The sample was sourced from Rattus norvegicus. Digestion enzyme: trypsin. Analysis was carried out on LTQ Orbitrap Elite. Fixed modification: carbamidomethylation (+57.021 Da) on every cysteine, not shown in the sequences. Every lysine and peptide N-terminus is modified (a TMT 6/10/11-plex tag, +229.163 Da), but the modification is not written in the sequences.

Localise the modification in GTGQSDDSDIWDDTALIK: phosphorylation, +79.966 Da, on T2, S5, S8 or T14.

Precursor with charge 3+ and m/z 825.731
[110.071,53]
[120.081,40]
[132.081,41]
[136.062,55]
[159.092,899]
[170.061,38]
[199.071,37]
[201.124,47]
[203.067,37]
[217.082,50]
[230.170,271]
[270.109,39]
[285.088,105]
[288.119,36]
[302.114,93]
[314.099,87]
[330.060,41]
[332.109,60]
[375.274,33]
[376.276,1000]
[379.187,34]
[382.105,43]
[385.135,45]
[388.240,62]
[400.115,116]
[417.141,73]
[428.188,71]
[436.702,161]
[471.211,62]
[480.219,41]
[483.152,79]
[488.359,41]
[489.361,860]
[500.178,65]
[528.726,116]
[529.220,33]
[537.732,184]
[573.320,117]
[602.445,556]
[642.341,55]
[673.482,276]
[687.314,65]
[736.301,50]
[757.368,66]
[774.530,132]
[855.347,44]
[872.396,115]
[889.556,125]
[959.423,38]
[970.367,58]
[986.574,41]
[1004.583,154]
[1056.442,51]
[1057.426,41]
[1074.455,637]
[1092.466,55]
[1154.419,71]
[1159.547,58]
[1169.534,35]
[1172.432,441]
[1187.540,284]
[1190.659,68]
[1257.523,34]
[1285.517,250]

The modification is placed on S5, which gives GTGQS[+79.9663]DDSDIWDDTALIK. What is seen for b2 at 388.240 and b4 at 573.320 fits S5 and does not fit T2. b6 at 855.347 and b7 at 970.367 can be explained by S5 but not by S8. Looking at y7 at 1004.583, b9 at 1172.432 and b10 at 1285.517, the match is with S5, not with T14.

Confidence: 99%
Interpreted peaks: 159.09 immonium W, 199.07 internal DT-18, 203.07 internal DS, 217.08 internal DT, 230.17 cleaved tag, 270.11 internal DTA-18, 288.12 internal DTA, 302.11 internal WD, 314.10 internal DDT-18, 332.11 internal DDT, 376.28 y1, 388.24 b2, 417.14 internal WDD, 489.36 y2, 573.32 b4, 602.45 y3, 642.34 b5-98, 673.48 y4, 757.37 b6-98, 774.53 y5, 855.35 b6, 872.40 b7-98, 889.56 y6, 959.42 b8-98, 970.37 b7, 986.57 y7-18, 1004.58 y7, 1074.46 b9-98, 1154.42 b9-18, 1172.43 b9, 1187.54 b10-98, 1190.66 y8, 1257.52 a10, 1285.52 b10